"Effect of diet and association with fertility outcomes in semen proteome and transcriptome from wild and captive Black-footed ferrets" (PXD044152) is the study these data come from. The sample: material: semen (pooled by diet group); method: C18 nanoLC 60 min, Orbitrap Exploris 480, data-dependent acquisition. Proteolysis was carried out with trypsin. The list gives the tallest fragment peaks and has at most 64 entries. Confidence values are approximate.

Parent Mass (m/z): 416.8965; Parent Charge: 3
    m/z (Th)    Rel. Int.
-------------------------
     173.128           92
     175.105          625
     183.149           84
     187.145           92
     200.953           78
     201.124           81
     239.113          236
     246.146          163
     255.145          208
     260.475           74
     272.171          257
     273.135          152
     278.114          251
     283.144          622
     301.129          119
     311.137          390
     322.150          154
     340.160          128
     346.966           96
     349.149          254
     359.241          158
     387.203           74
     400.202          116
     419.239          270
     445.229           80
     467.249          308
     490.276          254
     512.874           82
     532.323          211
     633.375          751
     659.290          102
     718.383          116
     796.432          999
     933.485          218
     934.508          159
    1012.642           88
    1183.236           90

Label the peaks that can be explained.
187.145 (a2), 239.113 (internal TH), 255.145 (y2-NH3), 272.171 (y2), 273.135 (internal HY-CO), 301.129 (internal HY), 322.150 (internal TTH-H2O), 340.160 (internal TTH), 419.239 (y3), 467.249 (y7^2+), 532.323 (y4), 633.375 (y5), 796.432 (y6), 933.485 (y7)

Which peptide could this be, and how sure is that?
* ITTHYTIFPR (99%)

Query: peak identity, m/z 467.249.
At m/z 467.249: y7^2+, corresponding to the last 7 residues (HYTIFPR), charge 2+.